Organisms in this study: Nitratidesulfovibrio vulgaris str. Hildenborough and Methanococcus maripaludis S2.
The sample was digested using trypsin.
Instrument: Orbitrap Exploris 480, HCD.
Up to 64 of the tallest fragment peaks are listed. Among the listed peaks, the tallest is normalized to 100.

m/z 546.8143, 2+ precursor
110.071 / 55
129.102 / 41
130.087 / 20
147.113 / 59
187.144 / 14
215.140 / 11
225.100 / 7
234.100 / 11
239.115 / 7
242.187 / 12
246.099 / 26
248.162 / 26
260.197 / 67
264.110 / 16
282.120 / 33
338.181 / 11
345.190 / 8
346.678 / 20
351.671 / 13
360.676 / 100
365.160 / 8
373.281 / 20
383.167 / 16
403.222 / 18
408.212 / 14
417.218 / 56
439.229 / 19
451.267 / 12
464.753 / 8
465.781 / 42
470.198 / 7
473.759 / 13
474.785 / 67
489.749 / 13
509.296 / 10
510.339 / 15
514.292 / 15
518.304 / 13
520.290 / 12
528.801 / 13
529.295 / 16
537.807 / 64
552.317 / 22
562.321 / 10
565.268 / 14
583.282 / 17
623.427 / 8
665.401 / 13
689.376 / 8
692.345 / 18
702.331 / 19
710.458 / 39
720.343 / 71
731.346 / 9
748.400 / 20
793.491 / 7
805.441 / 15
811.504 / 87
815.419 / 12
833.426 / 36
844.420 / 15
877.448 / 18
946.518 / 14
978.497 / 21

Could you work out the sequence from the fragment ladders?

Precursor (2+) at m/z 546.8143: neutral mass 1091.614 Da.

y-ion series, C-terminus onward, starting at 19.018 (water plus a proton):
y1 147.113: +128.095 = K
y2 260.197: +113.084 = L/I
y3 373.281: +113.084 = L/I
y4 510.339: +137.058 = H
y5 623.427: +113.088 = L/I
y6 710.458: +87.031 = S
y7 811.504: +101.046 = T
From the last y ion to the intact peptide (MH+): 281.12 = unidentified residues

b ions read from the N-terminal end; the starting point is a proton (1.007):
b? 282.120: +281.113 = unidentified residues
b? 383.167: +101.047 = T
b? 470.198: +87.031 = S
b? 583.282: +113.084 = L/I
b? 720.343: +137.061 = H
b? 833.426: +113.083 = L/I
b? 946.518: +113.092 = L/I
Subtracting water and the last b ion from MH+: 128.09 = K

Together the steps give [281.113]TSLHLLK, with each open stretch written as its mass. L is written for L/I.

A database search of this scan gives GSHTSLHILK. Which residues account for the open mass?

GSH accounts for the 281.113 gap (calc. 281.112).
The peptide's calculated mass is 1091.609 Da.

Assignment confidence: high
Peak labels:
- imm(H), 110.071
- y1-H2O, 129.102
- y1-NH3, 130.087
- y1, 147.113
- int SH, 225.100
- int HT, 239.115
- y2-H2O, 242.187
- y2, 260.197
- b3-H2O, 264.110
- b3, 282.120
- int SLH, 338.181
- b7-H2O^2+, 351.671
- b7^2+, 360.676
- b4-H2O, 365.160
- y3, 373.281
- b4, 383.167
- b8-H2O^2+, 408.212
- b8^2+, 417.218
- int HTSL, 439.229
- int SLHI, 451.267
- b9-H2O^2+, 464.753
- y8-H2O^2+, 465.781
- b5, 470.198
- b9^2+, 473.759
- y8^2+, 474.785
- y9-H2O^2+, 509.296
- y4, 510.339
- y9^2+, 518.304
- parent-H2O^2+, 537.807
- b6-H2O, 565.268
- b6, 583.282
- y5, 623.427
- a7, 692.345
- b7-H2O, 702.331
- y6, 710.458
- b7, 720.343
- y7-H2O, 793.491
- y7, 811.504
- b8-H2O, 815.419
- b8, 833.426
- b9, 946.518